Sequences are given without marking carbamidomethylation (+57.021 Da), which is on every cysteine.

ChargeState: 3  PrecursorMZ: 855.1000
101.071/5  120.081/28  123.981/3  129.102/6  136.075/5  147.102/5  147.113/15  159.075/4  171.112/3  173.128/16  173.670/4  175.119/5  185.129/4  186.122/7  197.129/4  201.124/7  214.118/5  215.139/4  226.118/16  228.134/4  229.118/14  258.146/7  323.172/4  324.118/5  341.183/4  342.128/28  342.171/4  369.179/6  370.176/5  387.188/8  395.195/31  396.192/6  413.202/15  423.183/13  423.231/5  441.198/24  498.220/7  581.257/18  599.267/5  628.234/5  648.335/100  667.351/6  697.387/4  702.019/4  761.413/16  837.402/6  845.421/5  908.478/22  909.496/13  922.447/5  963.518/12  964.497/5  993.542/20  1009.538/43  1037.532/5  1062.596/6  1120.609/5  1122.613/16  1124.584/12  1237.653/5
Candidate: [-17.0265]-QETVGTLDLGGASTQITFLPQFEK [90%]
Modifications: cyclisation to pyroglutamate on the N-terminus
Chemical formula: C115H179N27O39
Intensity explained: 70%
Cleavages seen: 11 of 23
Protein's organism: Homo sapiens
Observed mass: 2562.278 Da
Stretches of unproven order: Q1-T3, L7-Q15, P20-Q21, F22-E23
Explained peaks: 101.071 = Imm-Q | 120.081 = Imm-F | 129.102 = y1-H2O | 147.113 = y1 | 159.075 = internal-GT | 171.112 = internal-LG | 173.128 = internal-TV-CO | 197.129 = internal-TL-H2O | 201.124 = internal-TV | 215.139 = internal-TL | 226.118 = internal-PQ | 228.134 = internal-LGG | 229.118 = internal-LD | 258.146 = y2-H2O | 324.118 = b3-H2O | 342.128 = b3 | 387.188 = internal-ETVG | 413.202 = a4 | 423.183 = b4-H2O | 423.231 = y3 | 441.198 = b4 | 498.220 = b5 | 581.257 = b6-H2O | 599.267 = b6 | 648.335 = y5 | 667.351 = y11-H2O 2+ | 761.413 = y6 | 908.478 = y7 | 922.447 = b9-H2O | 1009.538 = y8 | 1122.613 = y9

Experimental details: Organism: Homo sapiens. Experimental condition: material: prostate tissue, formalin-fixed paraffin-embedded; method: Super-SILAC spike-in standard, SAX fractionation, Q Exactive; extract: whole cell protein extract, FASP digest. The protein sample was treated with trypsin for digestion. Fragmentation | HCD.